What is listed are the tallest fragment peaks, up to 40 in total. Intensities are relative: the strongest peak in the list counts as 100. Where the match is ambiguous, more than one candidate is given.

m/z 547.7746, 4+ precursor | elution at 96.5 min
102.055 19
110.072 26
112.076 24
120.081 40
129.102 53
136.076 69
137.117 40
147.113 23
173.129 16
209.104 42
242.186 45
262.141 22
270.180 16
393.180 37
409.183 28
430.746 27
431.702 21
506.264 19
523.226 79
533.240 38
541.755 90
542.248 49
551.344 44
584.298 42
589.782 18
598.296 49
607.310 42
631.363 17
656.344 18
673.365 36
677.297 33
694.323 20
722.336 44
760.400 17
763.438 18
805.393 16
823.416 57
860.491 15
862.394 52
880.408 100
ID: HAAENPGKYNILGTN(+0.98)TIMDK, secure
Mods: deamidation on N15
Molecular formula: C94H150N26O32S
Monoisotopic mass: 2187.0630 Da
Precursor error: +2.9 ppm
Matched intensity: 65%
Bond coverage: 14 of 19
Protein's organism: Homo sapiens
Neutral mass: 2187.069 Da
Peak assignments:
102.055: imm(E)
110.072: imm(H)
129.102: y1-H2O
136.076: imm(Y)
147.113: y1
209.104: b2
262.141: y2
393.180: y3
409.183: b4
431.702: y8-H2O^2+
506.264: y4
523.226: b5
533.240: b10-NH3^2+
541.755: b10^2+
589.782: b11-NH3^2+
598.296: b11^2+
607.310: y5
673.365: internal PGKYNI
677.297: b7
722.336: y6
805.393: b8
862.394: y8-H2O
880.408: y8

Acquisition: Origin (species): Homo sapiens. Recorded for this sample: material: FFPE prostate tissue; extract: whole cell protein extract; method: super-SILAC spike-in, SAX fractionation, Q Exactive. Protein digestion was performed with trypsin. Method used for fragmentation: HCD.